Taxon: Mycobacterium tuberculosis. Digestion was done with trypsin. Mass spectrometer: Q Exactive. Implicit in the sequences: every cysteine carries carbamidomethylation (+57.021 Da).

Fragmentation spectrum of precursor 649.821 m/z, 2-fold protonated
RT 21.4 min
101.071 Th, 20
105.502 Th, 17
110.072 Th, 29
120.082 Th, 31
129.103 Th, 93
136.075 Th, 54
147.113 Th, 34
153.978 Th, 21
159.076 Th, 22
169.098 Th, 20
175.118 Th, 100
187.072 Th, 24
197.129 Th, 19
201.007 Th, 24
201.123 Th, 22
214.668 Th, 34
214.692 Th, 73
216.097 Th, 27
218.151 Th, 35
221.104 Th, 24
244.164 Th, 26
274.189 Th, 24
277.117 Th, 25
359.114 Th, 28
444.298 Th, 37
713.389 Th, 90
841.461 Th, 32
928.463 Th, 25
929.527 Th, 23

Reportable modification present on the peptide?
No modifications to list.

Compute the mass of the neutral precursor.
It is 1297.627 Da, since (m/z − 1.00728) × 2 gives that value.

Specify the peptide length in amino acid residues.
13 amino acid residues.

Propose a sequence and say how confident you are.
AGDDVQPGDVAVR
Confidence in the match: 99%
Other candidates: -

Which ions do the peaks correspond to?
175.118	y1
713.389	y7
444.298	y4
841.461	y8
359.114	b4
216.097	a3
274.189	y2
101.071	a2

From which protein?
Molybdopterin molybdenumtransferase 1 (moeA1, P9WJQ7), residues 152 to 164.

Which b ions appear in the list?
b4.